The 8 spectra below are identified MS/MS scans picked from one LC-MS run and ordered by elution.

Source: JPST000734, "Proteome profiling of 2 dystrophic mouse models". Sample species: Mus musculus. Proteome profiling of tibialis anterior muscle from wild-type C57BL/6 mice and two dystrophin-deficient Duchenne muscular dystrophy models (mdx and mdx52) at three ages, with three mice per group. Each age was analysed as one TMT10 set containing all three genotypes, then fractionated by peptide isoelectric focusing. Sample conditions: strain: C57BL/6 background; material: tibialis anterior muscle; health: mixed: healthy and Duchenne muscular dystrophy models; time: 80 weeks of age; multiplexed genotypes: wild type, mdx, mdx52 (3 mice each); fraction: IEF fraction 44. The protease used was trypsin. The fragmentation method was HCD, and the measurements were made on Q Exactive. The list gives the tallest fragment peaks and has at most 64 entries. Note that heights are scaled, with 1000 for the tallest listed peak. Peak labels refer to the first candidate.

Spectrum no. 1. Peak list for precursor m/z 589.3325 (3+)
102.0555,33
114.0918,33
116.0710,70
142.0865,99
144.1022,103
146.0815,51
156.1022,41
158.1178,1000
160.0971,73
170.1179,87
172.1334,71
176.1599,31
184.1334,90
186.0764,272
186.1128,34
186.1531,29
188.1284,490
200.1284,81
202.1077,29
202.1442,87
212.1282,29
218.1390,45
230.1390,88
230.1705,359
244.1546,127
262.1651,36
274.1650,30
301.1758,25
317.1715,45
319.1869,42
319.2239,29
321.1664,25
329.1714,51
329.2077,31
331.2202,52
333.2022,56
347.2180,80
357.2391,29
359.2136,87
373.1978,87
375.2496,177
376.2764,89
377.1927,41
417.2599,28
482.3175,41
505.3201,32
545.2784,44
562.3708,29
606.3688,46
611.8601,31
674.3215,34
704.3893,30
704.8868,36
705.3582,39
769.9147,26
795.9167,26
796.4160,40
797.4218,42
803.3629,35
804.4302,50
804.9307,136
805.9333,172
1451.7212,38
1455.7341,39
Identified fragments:
mz,ion
376.2764,y1+ +K[+229.1629]
505.3201,y2+ +E
606.3688,y3+ +T
482.3175,y4++ +K[+229.1629]
704.3893,y8++
359.2136,b1+ +[+229.1629]-E
545.2784,b3+ +GE
674.3215,b4+ +E
803.3629,b5+ +E
331.2202,a1+
102.0555,immonium E
230.1705,intact tag
704.8868,y8++ isotope
Peptide candidates:
1) [+229.1629]-EGEEEK[+229.1629]TEK[+229.1629] [0.90]
Formula: C67[13C]12H131N14[15N]3O27; Calculated mass: 1764.9714 Da; Species: Mus musculus; Order not fixed by the main ion series: G2-E3

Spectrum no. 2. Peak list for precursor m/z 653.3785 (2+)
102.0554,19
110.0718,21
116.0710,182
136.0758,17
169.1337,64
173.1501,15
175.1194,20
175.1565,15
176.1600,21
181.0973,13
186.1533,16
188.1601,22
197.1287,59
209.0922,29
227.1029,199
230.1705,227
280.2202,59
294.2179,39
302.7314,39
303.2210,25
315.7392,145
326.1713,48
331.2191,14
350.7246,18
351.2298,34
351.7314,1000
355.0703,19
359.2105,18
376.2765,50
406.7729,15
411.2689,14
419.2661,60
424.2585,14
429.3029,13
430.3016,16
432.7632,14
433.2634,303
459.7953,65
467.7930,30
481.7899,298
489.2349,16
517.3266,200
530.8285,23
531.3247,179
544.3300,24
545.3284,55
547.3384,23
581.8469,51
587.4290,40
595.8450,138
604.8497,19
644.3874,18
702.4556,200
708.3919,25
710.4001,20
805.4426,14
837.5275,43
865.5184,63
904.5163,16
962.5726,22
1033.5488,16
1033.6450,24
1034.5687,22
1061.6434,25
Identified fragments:
mz,ion
116.0710,y1+ +P
587.4290,b1+ +[+229.1629]-K[+229.1629]
702.4556,b2+ +D
865.5184,b3+ +Y
962.5726,b4+ +P
481.7899,b4++
1061.6434,b5+ +V
531.3247,b5++
595.8450,b6++ +E
227.1029,y2-H2O+
326.1713,y3-H2O+
837.5275,a3+
1033.6450,a5+
489.2349,internal YPVE
102.0554,immonium E
136.0758,immonium Y
230.1705,intact tag
Peptide candidates:
1) [+229.1629]-K[+229.1629]DYPVEP [0.95]
Formula: C55[13C]8H98N10[15N]2O17; Calculated mass: 1304.7382 Da; Order not fixed by the main ion series: none

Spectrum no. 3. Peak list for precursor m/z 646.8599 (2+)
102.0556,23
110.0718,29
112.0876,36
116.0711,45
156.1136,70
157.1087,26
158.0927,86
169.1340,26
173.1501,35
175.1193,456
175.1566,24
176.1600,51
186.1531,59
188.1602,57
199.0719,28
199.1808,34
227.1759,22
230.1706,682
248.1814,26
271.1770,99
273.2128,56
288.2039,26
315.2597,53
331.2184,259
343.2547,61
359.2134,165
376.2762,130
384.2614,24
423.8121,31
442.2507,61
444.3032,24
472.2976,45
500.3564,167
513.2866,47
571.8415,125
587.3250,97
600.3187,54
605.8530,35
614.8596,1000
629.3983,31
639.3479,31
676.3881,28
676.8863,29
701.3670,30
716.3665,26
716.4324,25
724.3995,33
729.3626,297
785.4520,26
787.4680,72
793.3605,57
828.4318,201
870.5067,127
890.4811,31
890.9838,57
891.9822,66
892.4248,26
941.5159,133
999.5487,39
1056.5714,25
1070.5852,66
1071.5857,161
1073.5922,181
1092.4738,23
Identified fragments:
mz,ion
175.1193,y1+ +R
288.2039,y2+ +L
500.3564,y4+ +VL
629.3983,y5+ +E
716.4324,y6+ +S
787.4680,y7+ +A
359.2134,b1+ +[+229.1629]-E
793.3605,b5+
892.4248,b6+ +V
157.1087,y1-H2O+
158.0927,y1-NH3+
271.1770,y2-NH3+
384.2614,y3-NH3+
870.5067,y8-CH4SO+
442.2507,b2-CH4SO+
513.2866,b3-CH4SO+
600.3187,b4-CH4SO+
729.3626,b5-CH4SO+
828.4318,b6-CH4SO+
941.5159,b7-CH4SO+
331.2184,a1+
614.8596,precursor-CH4SO++
102.0556,immonium E
112.0876,immonium R-NH3
230.1706,intact tag
Peptide candidates:
1) [+229.1629]-EM[+15.9949]ASEVLLR [0.99]
Formula: C52[13C]4H98N13[15N]O18S; Calculated mass: 1291.7009 Da; Species: Mus musculus; Order not fixed by the main ion series: none

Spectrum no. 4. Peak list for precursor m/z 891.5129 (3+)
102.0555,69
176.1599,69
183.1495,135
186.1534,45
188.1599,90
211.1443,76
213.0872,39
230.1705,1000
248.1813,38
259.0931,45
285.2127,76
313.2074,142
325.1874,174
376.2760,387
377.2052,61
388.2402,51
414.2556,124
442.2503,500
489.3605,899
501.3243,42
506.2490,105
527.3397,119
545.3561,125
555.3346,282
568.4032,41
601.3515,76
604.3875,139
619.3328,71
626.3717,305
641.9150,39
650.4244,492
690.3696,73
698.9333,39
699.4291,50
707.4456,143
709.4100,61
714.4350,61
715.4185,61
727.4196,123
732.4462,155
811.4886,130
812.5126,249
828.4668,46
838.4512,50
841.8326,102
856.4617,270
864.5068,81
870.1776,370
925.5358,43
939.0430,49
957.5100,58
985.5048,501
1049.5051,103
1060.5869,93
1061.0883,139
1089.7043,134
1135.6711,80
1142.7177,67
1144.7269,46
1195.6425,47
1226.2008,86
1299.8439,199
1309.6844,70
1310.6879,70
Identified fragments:
mz,ion
376.2760,y1+ +K[+229.1629]
489.3605,y2+ +I
604.3875,y3+ +D
732.4462,y4+ +Q
1089.7043,y5+ +K[+229.1629]
545.3561,y5++
1299.8439,y7+ +PI
650.4244,y7++
707.4456,y8++ +N
812.5126,y10++ +PL
377.2052,b1+ +[+229.1629]-M[+15.9949]
506.2490,b2+ +E
619.3328,b3+ +I
690.3696,b4+ +A
1049.5051,b7+ +TEE
714.4350,y4-H2O+
715.4185,y4-NH3+
641.9150,y7-NH3++
698.9333,y8-NH3++
442.2503,b2-CH4SO+
555.3346,b3-CH4SO+
626.3717,b4-CH4SO+
727.4196,b5-CH4SO+
856.4617,b6-CH4SO+
985.5048,b7-CH4SO+
1195.6425,b9-CH4SO+
1309.6844,b10-CH4SO+
870.1776,precursor-CH4SO+++
325.1874,internal PLN
568.4032,internal PIK[+229.1629]
601.3515,internal K[+229.1629]QD
811.4886,internal PIK[+229.1629]QD
102.0555,immonium E
230.1705,intact tag
699.4291,y8-NH3++ isotope
1310.6879,b10-CH4SO+ isotope
Peptide candidates:
1) [+229.1629]-M[+15.9949]EIATEEPLNPIK[+229.1629]QDIK[+229.1629] [0.99]
Formula: C110[13C]12H205N24[15N]3O36S; Calculated mass: 2671.5075 Da; Species: Mus musculus; Order not fixed by the main ion series: T5-E7, P8-L9, P11-I12

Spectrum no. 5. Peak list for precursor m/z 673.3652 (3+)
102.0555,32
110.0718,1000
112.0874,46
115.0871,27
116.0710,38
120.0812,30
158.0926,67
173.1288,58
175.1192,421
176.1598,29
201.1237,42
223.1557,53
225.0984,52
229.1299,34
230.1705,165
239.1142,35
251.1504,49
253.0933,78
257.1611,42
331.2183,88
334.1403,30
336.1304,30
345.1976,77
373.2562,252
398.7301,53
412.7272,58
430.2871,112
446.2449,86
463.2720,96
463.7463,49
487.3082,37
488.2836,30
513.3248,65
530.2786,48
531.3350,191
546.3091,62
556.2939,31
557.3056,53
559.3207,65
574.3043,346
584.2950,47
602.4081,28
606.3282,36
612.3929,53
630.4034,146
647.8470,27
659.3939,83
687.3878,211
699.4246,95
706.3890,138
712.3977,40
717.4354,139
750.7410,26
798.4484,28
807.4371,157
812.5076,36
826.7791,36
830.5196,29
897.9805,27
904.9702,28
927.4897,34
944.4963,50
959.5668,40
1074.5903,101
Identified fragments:
mz,ion
175.1192,y1+ +R
373.2562,y3+ +VV
488.2836,y4+ +D
559.3207,y5+ +A
706.3890,y6+ +F
807.4371,y7+ +T
944.4963,y8+ +H
331.2183,b1+ +[+229.1629]-T
430.2871,b2+ +V
531.3350,b3+ +T
630.4034,b4+ +V
717.4354,b5+ +S
830.5196,b6+ +L
959.5668,b7+ +E
1074.5903,b8+ +D
606.3282,b9++ +H
158.0926,y1-NH3+
257.1611,y2-NH3+
463.7463,y8-H2O++
513.3248,b3-H2O+
612.3929,b4-H2O+
699.4246,b5-H2O+
812.5076,b6-H2O+
647.8470,b10-H2O++
602.4081,a4+
173.1288,internal VT-CO
201.1237,internal VT
225.0984,internal DH-CO
239.1142,internal HT
253.0933,internal DH
334.1403,internal FAD
102.0555,immonium E
110.0718,immonium H
112.0874,immonium R-NH3
120.0812,immonium F
230.1705,intact tag
Peptide candidates:
1) [+229.1629]-TVTVSLEDHTFADVVR [0.99]
Formula: C86[13C]4H145N22[15N]O29; Calculated mass: 2017.0683 Da; Species: Mus musculus; Order not fixed by the main ion series: none

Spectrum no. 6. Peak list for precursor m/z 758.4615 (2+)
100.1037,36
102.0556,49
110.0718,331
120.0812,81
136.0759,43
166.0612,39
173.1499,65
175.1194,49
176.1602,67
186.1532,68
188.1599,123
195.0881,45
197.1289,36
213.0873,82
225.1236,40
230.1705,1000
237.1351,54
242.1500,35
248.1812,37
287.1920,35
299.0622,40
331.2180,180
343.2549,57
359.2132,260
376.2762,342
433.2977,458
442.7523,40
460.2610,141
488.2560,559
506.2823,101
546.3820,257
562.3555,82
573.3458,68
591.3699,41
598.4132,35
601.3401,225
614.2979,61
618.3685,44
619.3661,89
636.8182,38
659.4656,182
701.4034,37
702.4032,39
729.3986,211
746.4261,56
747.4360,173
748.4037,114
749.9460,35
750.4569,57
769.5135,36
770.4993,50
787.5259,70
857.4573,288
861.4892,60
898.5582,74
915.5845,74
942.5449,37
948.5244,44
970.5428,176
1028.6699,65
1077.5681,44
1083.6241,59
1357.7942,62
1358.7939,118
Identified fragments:
mz,ion
376.2762,y1+ +K[+229.1629]
433.2977,y2+ +G
546.3820,y3+ +L
659.4656,y4+ +L
787.5259,y5+ +Q
915.5845,y6+ +Q
1028.6699,y7+ +I
359.2132,b1+ +[+229.1629]-E
488.2560,b2+ +E
601.3401,b3+ +I
729.3986,b4+ +Q
857.4573,b5+ +Q
970.5428,b6+ +L
1083.6241,b7+ +L
770.4993,y5-NH3+
898.5582,y6-NH3+
331.2180,a1+
460.2610,a2+
573.3458,a3+
701.4034,a4+
942.5449,a6+
749.9460,precursor-NH3++
242.1500,internal IQ
102.0556,immonium E
230.1705,intact tag
Peptide candidates:
1) [+229.1629]-EEIQQLLGK[+229.1629] [0.99]
Formula: C62[13C]8H120N14[15N]2O20; Calculated mass: 1514.9074 Da; Species: Mus musculus; Order not fixed by the main ion series: none
Likely co-fragmented peptide: [+229.1629]-FEIELSEPDVHGQWK[+229.1629]/3 at m/z 758.07, with b2+ 506.2823, y2+ 562.3555, b3+ 619.3661, y4+ 747.4360, b4+ 748.4037, b5+ 861.4892, b6+ 948.5244, b7+ 1077.5681

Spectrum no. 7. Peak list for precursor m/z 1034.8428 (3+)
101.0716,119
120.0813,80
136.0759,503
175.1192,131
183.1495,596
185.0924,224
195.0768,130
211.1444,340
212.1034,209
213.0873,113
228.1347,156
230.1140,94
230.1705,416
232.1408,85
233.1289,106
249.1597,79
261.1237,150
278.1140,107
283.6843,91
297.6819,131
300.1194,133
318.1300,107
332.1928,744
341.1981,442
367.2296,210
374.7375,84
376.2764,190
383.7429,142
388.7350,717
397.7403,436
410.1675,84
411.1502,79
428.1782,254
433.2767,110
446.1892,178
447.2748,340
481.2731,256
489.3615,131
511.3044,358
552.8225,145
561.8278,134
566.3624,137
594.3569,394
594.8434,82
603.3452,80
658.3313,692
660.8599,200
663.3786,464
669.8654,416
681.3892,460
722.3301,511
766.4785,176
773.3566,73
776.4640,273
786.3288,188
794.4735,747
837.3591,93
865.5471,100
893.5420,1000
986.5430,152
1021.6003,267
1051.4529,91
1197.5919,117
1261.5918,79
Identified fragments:
mz,ion
175.1192,y1+ +R
232.1408,y2+ +G
786.3288,y6+
367.2296,b1+ +[+229.1629]-H
481.2731,b3+ +GG
594.3569,b4+ +L
297.6819,b4++
681.3892,b5+ +S
341.1981,b5++
794.4735,b6+ +L
397.7403,b6++
893.5420,b7+ +V
447.2748,b7++
1021.6003,b8+ +Q
511.3044,b8++
561.8278,b9++ +T
669.8654,b11++ +TD
722.3301,y6-CH4SO+
837.3591,y7-CH4SO+
1051.4529,y9-CH4SO+
1261.5918,y11-CH4SO+
663.3786,b5-H2O+
332.1928,b5-H2O++
776.4640,b6-H2O+
388.7350,b6-H2O++
552.8225,b9-H2O++
603.3452,b10-H2O++
660.8599,b11-H2O++
566.3624,a4+
766.4785,a6+
865.5471,a7+
183.1495,internal PI-CO
185.0924,internal DP-CO
211.1444,internal PI
212.1034,internal QT-H2O
213.0873,internal DP
228.1347,internal VQ
230.1140,internal QT
233.1289,internal YP-CO
261.1237,internal YP
300.1194,internal TTD-H2O
318.1300,internal TTD
446.1892,internal QTTD
101.0716,immonium Q
136.0759,immonium Y
230.1705,intact tag
Peptide candidates:
1) [+229.1629]-HGGLSLVQTTDYIYPIVDDPYM[+15.9949]M[+15.9949]GR [0.98]
Formula: C135[13C]4H213N32[15N]O43S2; Calculated mass: 3101.5041 Da; Species: Mus musculus; Order not fixed by the main ion series: T10-D11, Y12-D19, P20-M23

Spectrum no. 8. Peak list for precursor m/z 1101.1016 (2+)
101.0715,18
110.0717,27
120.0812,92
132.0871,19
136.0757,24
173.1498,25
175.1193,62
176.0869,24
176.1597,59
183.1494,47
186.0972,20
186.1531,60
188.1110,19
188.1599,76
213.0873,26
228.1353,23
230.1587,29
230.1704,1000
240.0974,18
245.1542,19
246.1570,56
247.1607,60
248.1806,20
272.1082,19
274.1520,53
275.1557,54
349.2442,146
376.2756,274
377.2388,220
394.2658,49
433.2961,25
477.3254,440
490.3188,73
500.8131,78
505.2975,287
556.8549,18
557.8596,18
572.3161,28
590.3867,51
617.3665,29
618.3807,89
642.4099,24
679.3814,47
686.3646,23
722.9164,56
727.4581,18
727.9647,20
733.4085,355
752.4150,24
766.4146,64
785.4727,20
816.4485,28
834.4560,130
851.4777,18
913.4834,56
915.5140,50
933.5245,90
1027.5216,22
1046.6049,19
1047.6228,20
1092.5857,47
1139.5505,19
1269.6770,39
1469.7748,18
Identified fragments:
mz,ion
376.2756,y1+ +K[+229.1629]
477.3254,y2+ +T
679.3814,y4+ +SD
766.4146,y5+ +S
913.4834,y6+ +F
1027.5216,y7+ +N
377.2388,b1+ +[+229.1629]-F
505.2975,b2+ +Q
618.3807,b3+ +L
733.4085,b4+ +D
834.4560,b5+ +T
933.5245,b6+ +V
1046.6049,b7+ +L
816.4485,b5-H2O+
915.5140,b6-H2O+
349.2442,a1+
590.3867,a3+
1092.5857,precursor-NH3++
101.0715,immonium Q
120.0812,immonium F
230.1704,intact tag
Peptide candidates:
1) [+229.1629]-FQLDTVLQNFSSDTK[+229.1629] [0.99]
Formula: C93[13C]8H159N21[15N]2O31; Calculated mass: 2200.1781 Da; Species: Mus musculus; Order not fixed by the main ion series: S12-D13